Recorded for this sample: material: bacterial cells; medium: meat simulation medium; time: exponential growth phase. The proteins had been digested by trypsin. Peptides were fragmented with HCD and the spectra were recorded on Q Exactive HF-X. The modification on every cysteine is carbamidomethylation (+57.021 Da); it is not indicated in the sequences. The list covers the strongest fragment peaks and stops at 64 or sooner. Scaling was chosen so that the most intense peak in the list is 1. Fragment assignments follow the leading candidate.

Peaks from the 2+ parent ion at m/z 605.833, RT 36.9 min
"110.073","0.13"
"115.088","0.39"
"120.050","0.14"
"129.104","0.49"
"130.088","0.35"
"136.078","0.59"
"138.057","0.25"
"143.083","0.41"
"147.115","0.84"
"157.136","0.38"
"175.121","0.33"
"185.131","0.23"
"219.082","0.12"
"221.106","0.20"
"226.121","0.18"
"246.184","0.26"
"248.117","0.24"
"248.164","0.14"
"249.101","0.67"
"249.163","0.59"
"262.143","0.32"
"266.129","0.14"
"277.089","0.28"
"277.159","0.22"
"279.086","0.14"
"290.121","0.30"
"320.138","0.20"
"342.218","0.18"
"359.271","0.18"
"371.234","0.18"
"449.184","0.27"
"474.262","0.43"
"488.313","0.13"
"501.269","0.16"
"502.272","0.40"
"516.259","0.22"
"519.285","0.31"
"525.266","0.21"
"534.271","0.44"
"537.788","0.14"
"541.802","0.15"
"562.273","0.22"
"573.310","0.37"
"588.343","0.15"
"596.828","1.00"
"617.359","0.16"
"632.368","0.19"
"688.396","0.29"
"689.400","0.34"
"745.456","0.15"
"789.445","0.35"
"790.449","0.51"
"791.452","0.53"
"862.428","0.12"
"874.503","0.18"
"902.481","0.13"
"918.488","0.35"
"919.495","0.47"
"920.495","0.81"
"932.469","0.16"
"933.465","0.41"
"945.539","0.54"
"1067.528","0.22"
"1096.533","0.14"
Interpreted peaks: 110.073 [immonium H], 129.104 [y1-H2O], 130.088 [y1-NH3], 147.115 [y1], 248.117 [b2-H2O], 249.101 [b2-NH3], 262.143 [y2], 266.129 [b2], 320.138 [b3-NH3], 371.234 [int(LISG)], 449.184 [b4-NH3], 501.269 [y5-H2O], 519.285 [y5], 541.802 [y10^2], 562.273 [b5-NH3], 596.828 [p-H2O^2], 632.368 [y6], 745.456 [y7], 874.503 [y8], 945.539 [y9]
Proposed sequence: QHAELISGIDK - 0.99
Modifications: none; Calculated mass: 1209.6354 Da; Intensity explained: 34%; Cleavages seen: 8 of 10; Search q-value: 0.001; Source protein: Nucleotide-binding protein RAK27_17345 (RAK27_17345, A0AAW9KE67); Position in protein: 95-105; Organism: Carnobacterium maltaromaticum
Probable second peptide in the scan: AAM[Oxidation]ETAEELVK [z=2] - 143.083 [b2], 246.184 [y2], 290.121 [b3], 359.271 [y3], 488.313 [y4], 617.359 [y5], 688.396 [y6], 789.445 [y7], 918.488 [y8]